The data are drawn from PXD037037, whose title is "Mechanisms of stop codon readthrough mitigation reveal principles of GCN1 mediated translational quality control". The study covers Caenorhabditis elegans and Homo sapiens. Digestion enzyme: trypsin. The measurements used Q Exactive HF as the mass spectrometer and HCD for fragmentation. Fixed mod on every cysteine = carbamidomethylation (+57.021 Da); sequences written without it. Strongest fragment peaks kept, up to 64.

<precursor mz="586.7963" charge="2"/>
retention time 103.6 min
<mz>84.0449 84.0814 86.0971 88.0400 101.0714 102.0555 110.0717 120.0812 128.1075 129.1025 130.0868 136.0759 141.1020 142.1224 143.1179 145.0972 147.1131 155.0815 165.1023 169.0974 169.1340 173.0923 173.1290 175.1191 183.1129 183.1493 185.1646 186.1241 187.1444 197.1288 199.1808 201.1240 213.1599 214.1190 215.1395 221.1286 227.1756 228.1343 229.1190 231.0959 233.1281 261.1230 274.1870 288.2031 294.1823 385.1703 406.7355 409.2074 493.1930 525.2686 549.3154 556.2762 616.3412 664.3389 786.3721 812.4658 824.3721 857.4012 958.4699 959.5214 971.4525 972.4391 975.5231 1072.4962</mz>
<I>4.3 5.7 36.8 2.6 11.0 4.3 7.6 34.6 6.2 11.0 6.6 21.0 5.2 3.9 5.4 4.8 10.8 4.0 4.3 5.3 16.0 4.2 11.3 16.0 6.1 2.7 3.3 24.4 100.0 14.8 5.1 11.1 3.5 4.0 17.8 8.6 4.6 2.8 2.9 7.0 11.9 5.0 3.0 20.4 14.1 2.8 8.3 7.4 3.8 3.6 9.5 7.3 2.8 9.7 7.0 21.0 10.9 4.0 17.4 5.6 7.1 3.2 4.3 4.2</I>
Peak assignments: y1 +K at 147.1131; y2 +F at 294.1823; y3 +D at 409.2074; y4 +F at 556.2762; y6 +TE at 786.3721; y7 +A at 857.4012; y8 +T at 958.4699; b2 +TI at 215.1395; y1-H2O at 129.1025; y1-NH3 at 130.0868; y6-NH3^2 at 385.1703; b2-H2O at 197.1288; a2 at 187.1444; internal TA-CO at 145.0972; internal TA-H2O at 155.0815; internal TA at 173.0923; internal TE at 231.0959; internal TEFD at 493.1930; Imm-E-H2O at 84.0449; Imm-K-NH3 at 84.0814; Imm-L/I at 86.0971; Imm-D at 88.0400; Imm-E at 102.0555; Imm-F at 120.0812
Match: TITATEFDFK
Assignment confidence: confident
Calculated mass: 1171.5761 Da; Explained intensity: 51%; Residues the ladder does not order: T1-I2, T5-E6